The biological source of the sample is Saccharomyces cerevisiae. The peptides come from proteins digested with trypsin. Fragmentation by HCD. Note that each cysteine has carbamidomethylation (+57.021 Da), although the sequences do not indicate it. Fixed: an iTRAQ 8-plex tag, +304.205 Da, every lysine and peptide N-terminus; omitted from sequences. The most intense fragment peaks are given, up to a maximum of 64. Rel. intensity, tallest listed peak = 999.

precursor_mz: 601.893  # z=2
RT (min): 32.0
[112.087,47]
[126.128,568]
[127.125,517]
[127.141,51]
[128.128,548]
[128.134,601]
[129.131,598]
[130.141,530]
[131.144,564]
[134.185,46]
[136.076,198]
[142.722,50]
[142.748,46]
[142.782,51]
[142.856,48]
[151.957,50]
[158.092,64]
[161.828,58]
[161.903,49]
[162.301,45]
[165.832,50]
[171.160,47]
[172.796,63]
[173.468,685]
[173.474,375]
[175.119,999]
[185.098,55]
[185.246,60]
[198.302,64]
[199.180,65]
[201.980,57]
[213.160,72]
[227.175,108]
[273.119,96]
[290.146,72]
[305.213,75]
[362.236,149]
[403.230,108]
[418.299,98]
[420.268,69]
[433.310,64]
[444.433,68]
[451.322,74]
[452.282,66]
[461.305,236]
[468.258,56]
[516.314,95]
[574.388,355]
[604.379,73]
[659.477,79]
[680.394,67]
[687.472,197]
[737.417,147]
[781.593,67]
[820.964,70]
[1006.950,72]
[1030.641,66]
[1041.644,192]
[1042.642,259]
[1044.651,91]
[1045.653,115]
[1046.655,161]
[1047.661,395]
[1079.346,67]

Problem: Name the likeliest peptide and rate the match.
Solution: GVLIILDR
Reliability: secure, 99%

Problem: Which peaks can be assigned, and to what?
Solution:
mz,ion
112.087,immonium R-NH3
158.092,y1-NH3
175.119,y1
273.119,y2-NH3
290.146,y2
305.213,cleaved tag
362.236,b1
403.230,y3
433.310,a2
461.305,b2
516.314,y4
574.388,b3
659.477,a4
687.472,b4